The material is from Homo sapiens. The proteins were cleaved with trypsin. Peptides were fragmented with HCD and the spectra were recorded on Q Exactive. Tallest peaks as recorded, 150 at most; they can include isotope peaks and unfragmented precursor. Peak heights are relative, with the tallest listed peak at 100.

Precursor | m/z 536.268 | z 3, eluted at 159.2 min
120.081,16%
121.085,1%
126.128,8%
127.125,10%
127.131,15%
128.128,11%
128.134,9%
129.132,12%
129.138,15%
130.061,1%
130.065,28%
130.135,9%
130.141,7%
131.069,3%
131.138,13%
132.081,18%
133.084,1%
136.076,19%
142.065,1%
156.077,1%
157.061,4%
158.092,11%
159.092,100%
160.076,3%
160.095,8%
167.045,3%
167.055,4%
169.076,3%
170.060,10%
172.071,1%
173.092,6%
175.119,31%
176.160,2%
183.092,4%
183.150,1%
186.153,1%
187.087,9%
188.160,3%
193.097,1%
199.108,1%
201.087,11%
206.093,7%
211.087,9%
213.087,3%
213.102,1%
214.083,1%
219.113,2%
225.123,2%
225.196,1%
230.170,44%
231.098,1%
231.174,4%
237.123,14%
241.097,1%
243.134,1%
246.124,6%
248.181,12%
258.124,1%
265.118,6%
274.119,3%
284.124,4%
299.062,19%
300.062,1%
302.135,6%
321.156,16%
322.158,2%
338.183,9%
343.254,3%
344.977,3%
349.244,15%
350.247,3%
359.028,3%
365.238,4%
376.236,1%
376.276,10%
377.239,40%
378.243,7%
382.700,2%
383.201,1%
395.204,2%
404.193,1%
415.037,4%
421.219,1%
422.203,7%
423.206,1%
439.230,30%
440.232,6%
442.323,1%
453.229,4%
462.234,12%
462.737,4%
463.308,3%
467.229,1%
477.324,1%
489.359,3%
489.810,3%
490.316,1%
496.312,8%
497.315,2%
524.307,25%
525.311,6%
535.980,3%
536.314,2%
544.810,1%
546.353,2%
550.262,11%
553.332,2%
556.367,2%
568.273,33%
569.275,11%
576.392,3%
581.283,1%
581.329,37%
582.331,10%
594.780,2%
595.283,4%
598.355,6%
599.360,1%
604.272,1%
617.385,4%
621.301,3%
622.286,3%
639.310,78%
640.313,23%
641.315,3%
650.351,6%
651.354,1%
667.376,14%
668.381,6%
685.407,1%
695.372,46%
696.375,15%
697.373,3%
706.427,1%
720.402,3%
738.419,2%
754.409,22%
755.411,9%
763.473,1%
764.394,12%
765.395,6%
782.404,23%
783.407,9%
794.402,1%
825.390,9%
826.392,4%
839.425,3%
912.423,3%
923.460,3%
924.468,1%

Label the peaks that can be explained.
120.081  F immonium
121.085  F immonium iso1
126.128  reporter
127.125  reporter
127.131  reporter
128.128  reporter
128.134  reporter
129.132  reporter
129.138  reporter
130.135  reporter
130.141  reporter
131.138  reporter
136.076  Y immonium
158.092  y(1)-NH3
159.092  W immonium
160.095  W immonium iso1
172.071  int. GN
173.092  int. AE-CO
175.119  y(1)
201.087  int. AE
213.087  int. ET-H2O
230.170  tag ion
231.098  int. ET
231.174  tag ion iso1
237.123  int. TY-CO
246.124  int. SW-CO
258.124  int. WA
265.118  int. TY
274.119  int. SW
284.124  int. AET-H2O
302.135  int. AET
321.156  y(2)-NH3
322.158  y(2)-NH3 iso1
338.183  y(2)
349.244  a(1)
350.247  a(1) iso1
377.239  b(1)
378.243  b(1) iso1
404.193  y(6)-H2O²⁺
421.219  y(3)-H2O
422.203  y(3)-NH3
423.206  y(3)-NH3 iso1
439.230  y(3)
440.232  y(3) iso1
496.312  a(2)
497.315  a(2) iso1
524.307  b(2)
525.311  b(2) iso1
550.262  y(4)-H2O
553.332  a(3)
568.273  y(4)
569.275  y(4) iso1
581.329  b(3)
582.331  b(3) iso1
621.301  y(5)-H2O
622.286  y(5)-NH3
639.310  y(5)
640.313  y(5) iso1
641.315  y(5) iso2
667.376  a(4)
668.381  a(4) iso1
695.372  b(4)
696.375  b(4) iso1
697.373  b(4) iso2
754.409  a(5)
755.411  a(5) iso1
764.394  b(5)-H2O
765.395  b(5)-H2O iso1
782.404  b(5)
783.407  b(5) iso1
825.390  y(6)
826.392  y(6) iso1
912.423  y(7)

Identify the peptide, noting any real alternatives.
[TMT6plex]-FFGNSWAETYR (99%)

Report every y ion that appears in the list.
y1, y2, y3, y4, y5, y6 and y7.

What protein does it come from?
Aflatoxin B1 aldehyde reductase member 2 (AKR7A2, O43488), residues 251 to 261.

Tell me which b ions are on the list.
b1, b2, b3, b4 and b5.

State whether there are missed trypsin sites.
No site was missed.